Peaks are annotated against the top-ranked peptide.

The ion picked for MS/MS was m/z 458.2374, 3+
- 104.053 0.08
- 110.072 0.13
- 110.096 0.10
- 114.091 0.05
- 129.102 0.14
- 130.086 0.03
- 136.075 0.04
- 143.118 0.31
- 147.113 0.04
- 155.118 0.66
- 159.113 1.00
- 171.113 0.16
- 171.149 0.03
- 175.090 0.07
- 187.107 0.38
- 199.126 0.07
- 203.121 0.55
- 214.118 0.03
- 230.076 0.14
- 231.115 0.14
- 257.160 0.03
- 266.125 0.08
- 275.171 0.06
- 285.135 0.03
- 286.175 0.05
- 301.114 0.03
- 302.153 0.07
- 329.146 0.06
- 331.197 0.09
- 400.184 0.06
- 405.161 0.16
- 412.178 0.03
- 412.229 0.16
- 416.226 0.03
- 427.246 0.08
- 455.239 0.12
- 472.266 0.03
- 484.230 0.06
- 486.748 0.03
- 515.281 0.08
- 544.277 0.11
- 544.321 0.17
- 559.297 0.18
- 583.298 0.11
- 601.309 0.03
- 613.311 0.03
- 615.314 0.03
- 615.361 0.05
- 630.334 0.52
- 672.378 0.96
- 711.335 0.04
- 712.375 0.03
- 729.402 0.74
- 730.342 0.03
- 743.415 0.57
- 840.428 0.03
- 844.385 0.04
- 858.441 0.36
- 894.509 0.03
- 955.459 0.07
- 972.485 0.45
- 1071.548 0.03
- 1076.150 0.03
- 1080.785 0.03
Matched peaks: {"147.113": "y1 +K", "331.197": "y3 +PS", "544.321": "y5 +GR", "615.361": "y6 +A", "672.378": "y7 +G", "743.415": "y8 +A", "858.441": "y9 +D", "972.485": "y10 +N", "486.748": "y10²⁺", "1071.548": "y11 +V", "231.115": "b2 +VM", "302.153": "b3 +A", "129.102": "y1-H2O", "130.086": "y1-NH3", "840.428": "y9-H2O", "955.459": "y10-NH3", "203.121": "a2", "301.114": "internal NDA", "329.146": "internal VND", "400.184": "internal AVND", "104.053": "Imm-M"}
Ranked matches: {"VMAVNDAGAGRPSK": "almost certain, 99%"}
Elemental formula: C56H97N19O19S; Share of listed intensity explained: 39%; Bonds covered: 10 of 13; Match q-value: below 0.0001; Precursor neutral mass: 1371.690 Da; Order not shown by the fragments: V1-M2, G10-R11, P12-S13
Looks chimeric with: SVVAFHQK/2 at m/z 458.26, with b2 187.107, y2 275.171, b3 286.175, y3 412.229, y4 559.297, y5 630.334, y6 729.402

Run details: Species: Schistosoma mansoni. Conditions of this sample: material: esophageal fragment of adult worm; time: adult, 45 days after mouse infection. Digestion protease: trypsin. Run on Q Exactive HF.